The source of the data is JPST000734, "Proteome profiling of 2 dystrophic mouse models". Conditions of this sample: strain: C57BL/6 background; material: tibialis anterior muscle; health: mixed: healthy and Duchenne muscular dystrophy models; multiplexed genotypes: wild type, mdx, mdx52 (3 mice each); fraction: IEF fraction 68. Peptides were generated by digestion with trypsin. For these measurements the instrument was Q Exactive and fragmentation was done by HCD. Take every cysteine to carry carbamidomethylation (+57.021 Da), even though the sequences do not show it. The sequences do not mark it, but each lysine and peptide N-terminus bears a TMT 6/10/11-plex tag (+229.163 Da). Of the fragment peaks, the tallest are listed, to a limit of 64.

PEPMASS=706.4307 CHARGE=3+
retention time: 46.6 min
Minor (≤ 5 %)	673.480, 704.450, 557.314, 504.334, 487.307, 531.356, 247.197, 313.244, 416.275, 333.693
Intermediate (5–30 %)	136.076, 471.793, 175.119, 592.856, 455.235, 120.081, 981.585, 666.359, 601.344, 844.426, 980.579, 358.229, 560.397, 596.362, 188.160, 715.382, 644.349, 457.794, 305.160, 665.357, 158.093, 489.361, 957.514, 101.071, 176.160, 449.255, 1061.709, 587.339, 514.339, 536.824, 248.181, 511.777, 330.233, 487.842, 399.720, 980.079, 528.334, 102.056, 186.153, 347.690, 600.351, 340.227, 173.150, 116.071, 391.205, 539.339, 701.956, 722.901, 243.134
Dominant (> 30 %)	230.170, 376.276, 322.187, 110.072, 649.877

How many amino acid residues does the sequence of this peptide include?
It contains 12 residues.

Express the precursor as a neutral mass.
In daltons, 2116.270, from (m/z − 1.00728) × 3.

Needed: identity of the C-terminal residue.
Lysine (K)

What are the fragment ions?
376.28 y1+
487.84 y4++
1061.71 y5+
531.36 y5++
701.96 y8++
358.23 b1+
600.35 b3+
715.38 b4+
844.43 b5+
957.51 b6+
330.23 a1+
101.07 immonium Q
102.06 immonium E
230.17 cleaved tag

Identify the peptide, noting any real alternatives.
QLEDELVSLQKK
Probability: 0.90
Could also be: QLEDELVSLKQK, 0.05
These differ by one swap of neighbours.

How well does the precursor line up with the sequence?
Theory gives m/z 706.4310; the error is then -0.4 ppm.

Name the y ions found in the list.
y1, y4, y5 and y8.